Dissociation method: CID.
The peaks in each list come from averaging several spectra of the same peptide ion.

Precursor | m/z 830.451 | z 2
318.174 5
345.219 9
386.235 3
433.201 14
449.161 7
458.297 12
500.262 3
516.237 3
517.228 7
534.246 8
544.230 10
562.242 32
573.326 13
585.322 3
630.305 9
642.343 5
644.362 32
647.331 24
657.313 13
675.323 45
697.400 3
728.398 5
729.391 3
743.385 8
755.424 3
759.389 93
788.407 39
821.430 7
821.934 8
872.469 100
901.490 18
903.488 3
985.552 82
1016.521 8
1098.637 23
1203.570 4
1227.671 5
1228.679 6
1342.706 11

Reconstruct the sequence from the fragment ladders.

Precursor at m/z 830.451 and 2+, hence neutral mass 1658.887 Da.

y ladder as read from the C-terminus, with water plus a proton (19.018) as the base:
y(n) 345.219: +326.201 = residues not identified by this step
y(n) 458.297: +113.078 = L/I
y(n) 573.326: +115.029 = D
y(n) 644.362: +71.036 = A
y(n) 759.389: +115.027 = D
y(n) 872.469: +113.080 = L/I
y(n) 985.552: +113.083 = L/I
y(n) 1098.637: +113.085 = L/I
y(n) 1227.671: +129.034 = E
y(n) 1342.706: +115.035 = D
Interval from the last y ion to the full peptide (MH+): 317.19 = residues not identified by this step

Reading from the N-terminal end, the b series starts at a proton (1.007):
b(n) 318.174: +317.167 = residues not identified by this step
b(n) 433.201: +115.027 = D
b(n) 562.242: +129.041 = E
b(n) 675.323: +113.081 = L/I
b(n) 788.407: +113.084 = L/I
b(n) 901.490: +113.083 = L/I
b(n) 1016.521: +115.031 = D

The steps fix {317.167}DELLLDADL{326.201}, where a mass stands for residues that they leave open. Each L may be isoleucine.

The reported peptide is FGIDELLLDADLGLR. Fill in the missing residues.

FGI weighs 317.174, for the gap of 317.167.
GLR weighs 326.207, for the gap of 326.201.
Whole peptide: calculated 1658.888 Da, measured 1658.887.

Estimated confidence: 99%
Fragment annotation: 345.219 is y3, 458.297 is y4, 573.326 is y5, 644.362 is y6, 759.389 is y7, 872.469 is y8, 985.552 is y9, 1098.637 is y10, 1227.671 is y11, 1342.706 is y12, 728.398 is y13(2+), 318.174 is b3, 433.201 is b4, 562.242 is b5, 675.323 is b6, 788.407 is b7, 901.490 is b8, 1016.521 is b9, 544.230 is b5-H2O, 657.313 is b6-H2O, 534.246 is a5, 647.331 is a6, 821.430 is precursor-H2O(2+), 821.934 is precursor-H2O(2+) M+1, 1228.679 is y11 M+1